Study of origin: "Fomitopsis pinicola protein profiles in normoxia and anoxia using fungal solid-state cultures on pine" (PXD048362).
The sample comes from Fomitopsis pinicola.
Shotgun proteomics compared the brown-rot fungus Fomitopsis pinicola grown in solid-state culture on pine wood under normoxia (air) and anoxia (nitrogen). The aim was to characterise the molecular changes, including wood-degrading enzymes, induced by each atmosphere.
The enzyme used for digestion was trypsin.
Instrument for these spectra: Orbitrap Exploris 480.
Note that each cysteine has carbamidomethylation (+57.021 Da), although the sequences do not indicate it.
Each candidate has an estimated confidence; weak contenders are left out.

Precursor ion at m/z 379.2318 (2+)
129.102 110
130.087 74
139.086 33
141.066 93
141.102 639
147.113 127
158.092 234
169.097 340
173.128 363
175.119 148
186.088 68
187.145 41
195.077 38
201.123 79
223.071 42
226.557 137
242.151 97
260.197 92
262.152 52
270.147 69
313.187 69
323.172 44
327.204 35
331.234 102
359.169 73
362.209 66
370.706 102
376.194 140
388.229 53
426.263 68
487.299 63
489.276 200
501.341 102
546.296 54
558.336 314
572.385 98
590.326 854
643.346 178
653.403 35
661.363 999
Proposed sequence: NAAGLALK (0.90)
PTMs: none; Monoisotopic mass: 756.4494 Da; Precursor mass error: -0.4 ppm; Explained intensity: 14%; Bonds covered: 5 of 7; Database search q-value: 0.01
Labelled peaks:
158.092	a2
147.113	y1
129.102	y1-H2O
501.341	y5
331.234	y3
260.197	y2
130.087	y1-NH3
186.088	b2